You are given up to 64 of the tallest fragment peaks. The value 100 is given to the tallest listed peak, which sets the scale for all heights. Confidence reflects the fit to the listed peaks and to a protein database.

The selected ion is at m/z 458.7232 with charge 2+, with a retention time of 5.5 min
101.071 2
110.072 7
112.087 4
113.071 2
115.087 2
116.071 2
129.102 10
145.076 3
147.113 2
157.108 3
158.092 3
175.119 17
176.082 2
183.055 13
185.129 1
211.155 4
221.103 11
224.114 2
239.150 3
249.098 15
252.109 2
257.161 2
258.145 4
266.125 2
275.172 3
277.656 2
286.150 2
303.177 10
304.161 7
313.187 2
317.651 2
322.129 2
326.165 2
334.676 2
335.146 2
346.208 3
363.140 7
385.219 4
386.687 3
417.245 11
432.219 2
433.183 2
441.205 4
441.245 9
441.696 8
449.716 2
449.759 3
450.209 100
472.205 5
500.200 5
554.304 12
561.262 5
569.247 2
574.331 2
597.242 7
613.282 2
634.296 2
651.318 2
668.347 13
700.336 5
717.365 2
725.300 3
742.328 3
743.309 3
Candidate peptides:
#1 (-17.03)-QHNHLER: 0.99
Modifications: cyclisation to pyroglutamate on the N-terminus
Precursor mass error: +0.8 ppm
Share of listed intensity explained: 65%
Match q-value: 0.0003
Source protein: Oxysterol-binding protein 1 (OSBP, P22059)
Order not shown by the fragments: Q1-H2
Peak labels: 101.071 (immonium Q), 110.072 (immonium H), 112.087 (immonium R-NH3), 157.108 (y1-H2O), 158.092 (y1-NH3), 175.119 (y1), 221.103 (a2), 224.114 (internal HN-CO), 249.098 (b2), 252.109 (internal HN), 277.656 (y4^2+), 286.150 (y2-H2O), 304.161 (y2), 326.165 (y5-NH3^2+), 334.676 (y5^2+), 335.146 (a3), 363.140 (b3), 417.245 (y3), 449.716 (precursor-H2O^2+), 450.209 (precursor-NH3^2+), 472.205 (a4), 500.200 (b4), 554.304 (y4), 613.282 (b5), 651.318 (y5-NH3), 668.347 (y5), 725.300 (b6-NH3), 742.328 (b6)

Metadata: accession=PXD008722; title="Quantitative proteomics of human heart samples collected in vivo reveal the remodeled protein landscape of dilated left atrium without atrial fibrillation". Sample from Homo sapiens. Experimental condition: material: right atrium biopsy; clinical group: mitral valve regurgitation; fraction: 7. Enzymatic digestion was performed using trypsin. Acquired on Q Exactive with HCD.